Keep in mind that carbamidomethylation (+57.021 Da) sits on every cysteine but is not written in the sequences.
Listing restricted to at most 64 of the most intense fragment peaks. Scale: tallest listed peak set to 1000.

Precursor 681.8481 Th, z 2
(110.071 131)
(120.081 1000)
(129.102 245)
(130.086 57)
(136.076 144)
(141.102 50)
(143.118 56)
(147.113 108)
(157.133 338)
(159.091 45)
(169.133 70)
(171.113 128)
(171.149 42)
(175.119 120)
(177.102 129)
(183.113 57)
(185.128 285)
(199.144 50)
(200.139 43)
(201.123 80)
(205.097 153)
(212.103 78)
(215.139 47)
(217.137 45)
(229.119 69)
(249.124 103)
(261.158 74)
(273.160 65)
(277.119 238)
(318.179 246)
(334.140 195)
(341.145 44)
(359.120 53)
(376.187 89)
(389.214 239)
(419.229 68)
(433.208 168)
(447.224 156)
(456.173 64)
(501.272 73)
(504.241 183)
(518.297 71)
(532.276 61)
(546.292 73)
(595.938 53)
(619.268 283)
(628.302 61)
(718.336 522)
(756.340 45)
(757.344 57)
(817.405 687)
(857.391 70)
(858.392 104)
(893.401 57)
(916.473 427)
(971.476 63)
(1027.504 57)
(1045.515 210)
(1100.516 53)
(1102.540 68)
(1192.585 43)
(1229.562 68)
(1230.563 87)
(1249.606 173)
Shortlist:
- IGFEVVVDDAGNK | 99%
Chemical formula: C60H95N15O21
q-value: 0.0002
Explained peaks: 147.11 y1+ | 261.16 y2+ | 389.21 y4+ | 504.24 y5+ | 619.27 y6+ | 718.34 y7+ | 817.41 y8+ | 916.47 y9+ | 1192.59 y11+ | 1249.61 y12+ | 171.11 b2+ | 318.18 b3+ | 447.22 b4+ | 546.29 b5+ | 1045.52 b10+ | 1102.54 b11+ | 129.10 y1-H2O+ | 130.09 y1-NH3+ | 1027.50 b10-H2O+ | 143.12 a2+ | 419.23 a4+ | 518.30 a5+ | 171.15 VV-CO internal | 177.10 GF-CO internal | 199.14 VV internal | 201.12 EV-CO internal | 205.10 GF internal | 229.12 EV internal | 249.12 FE-CO internal | 277.12 FE internal | 334.14 GFE internal | 359.12 DDAG internal | 376.19 FEV internal | 433.21 GFEV internal | 120.08 immonium F

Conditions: Proteolytic enzyme: trypsin. Instrument: Orbitrap Exploris 480 (fragmentation by HCD).